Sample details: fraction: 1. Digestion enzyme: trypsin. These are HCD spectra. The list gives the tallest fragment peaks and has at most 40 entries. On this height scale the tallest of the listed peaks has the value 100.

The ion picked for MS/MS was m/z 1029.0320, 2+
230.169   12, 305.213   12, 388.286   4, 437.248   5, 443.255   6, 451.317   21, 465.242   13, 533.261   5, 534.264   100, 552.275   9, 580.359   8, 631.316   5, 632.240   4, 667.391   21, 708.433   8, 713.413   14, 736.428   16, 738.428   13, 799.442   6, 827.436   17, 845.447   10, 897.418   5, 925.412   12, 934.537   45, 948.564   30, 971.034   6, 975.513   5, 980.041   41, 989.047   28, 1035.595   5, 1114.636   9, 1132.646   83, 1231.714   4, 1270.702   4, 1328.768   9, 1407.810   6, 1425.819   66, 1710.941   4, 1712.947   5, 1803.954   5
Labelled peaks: 451.317 -> y1, 580.359 -> y2, 667.391 -> y3, 738.428 -> y4, 948.564 -> y6, 1035.595 -> y7, 1132.646 -> y8, 1231.714 -> y9, 1328.768 -> y10, 1425.819 -> y11, 713.413 -> y11^2, 465.242 -> b1, 632.240 -> b2, 925.412 -> b5, 1114.636 -> y8-H2O, 1407.810 -> y11-H2O, 534.264 -> b2-H3PO4, 631.316 -> b3-H3PO4, 827.436 -> b5-H3PO4, 437.248 -> a1, 897.418 -> a5, 980.041 -> parent-H3PO4^2, 305.213 -> intact tag
Call: (tmtpro)-C(cam)S(ph)PPVPSPLASEK(tmtpro)
Match confidence: 99%
Elemental formula: C75[13C]14H148N17[15N]4O29PS
Calculated mass: 2056.0561 Da
Mass error: -3.2 ppm
Intensity explained: 74%
Neutral mass: 2056.049 Da
Stretches of unproven order: P8-L9